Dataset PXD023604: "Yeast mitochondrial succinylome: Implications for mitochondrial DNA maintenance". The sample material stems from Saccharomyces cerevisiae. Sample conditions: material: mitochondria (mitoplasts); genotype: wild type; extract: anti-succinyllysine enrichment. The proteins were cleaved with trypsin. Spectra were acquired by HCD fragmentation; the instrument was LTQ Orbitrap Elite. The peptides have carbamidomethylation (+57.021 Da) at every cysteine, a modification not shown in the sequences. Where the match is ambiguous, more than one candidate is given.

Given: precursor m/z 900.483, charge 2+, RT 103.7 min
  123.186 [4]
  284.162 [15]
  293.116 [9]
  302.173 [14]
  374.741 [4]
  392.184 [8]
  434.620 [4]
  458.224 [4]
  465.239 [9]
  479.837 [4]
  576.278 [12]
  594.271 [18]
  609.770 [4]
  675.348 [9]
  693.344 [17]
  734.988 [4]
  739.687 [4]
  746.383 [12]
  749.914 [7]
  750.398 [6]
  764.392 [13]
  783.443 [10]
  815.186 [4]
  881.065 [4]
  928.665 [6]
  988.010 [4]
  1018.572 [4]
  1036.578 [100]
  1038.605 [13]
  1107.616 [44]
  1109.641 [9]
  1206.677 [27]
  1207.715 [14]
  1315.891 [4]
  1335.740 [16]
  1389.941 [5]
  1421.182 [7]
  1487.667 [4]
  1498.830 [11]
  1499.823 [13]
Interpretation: STIYEVAPGVLTK[Succinyl]HGK, 35%
Observed mass: 1798.951 Da
Ions assigned:
  123.186 [4] none
  284.162 [15] b3-H2O
  293.116 [9] YE internal
  302.173 [14] b3
  374.741 [4] none
  392.184 [8] YEV internal
  434.620 [4] none
  458.224 [4] none
  465.239 [9] b4
  479.837 [4] none
  576.278 [12] b5-H2O
  594.271 [18] b5
  609.770 [4] none
  675.348 [9] b6-H2O
  693.344 [17] b6
  734.988 [4] none
  739.687 [4] none
  746.383 [12] b7-H2O
  749.914 [7] none
  750.398 [6] none
  764.392 [13] b7
  783.443 [10] y6
  815.186 [4] none
  881.065 [4] none
  928.665 [6] none
  988.010 [4] none
  1018.572 [4] y9-H2O
  1036.578 [100] y9
  1038.605 [13] none
  1107.616 [44] y10
  1109.641 [9] none
  1206.677 [27] y11
  1207.715 [14] none
  1315.891 [4] none
  1335.740 [16] y12
  1389.941 [5] none
  1421.182 [7] none
  1487.667 [4] none
  1498.830 [11] none
  1499.823 [13] none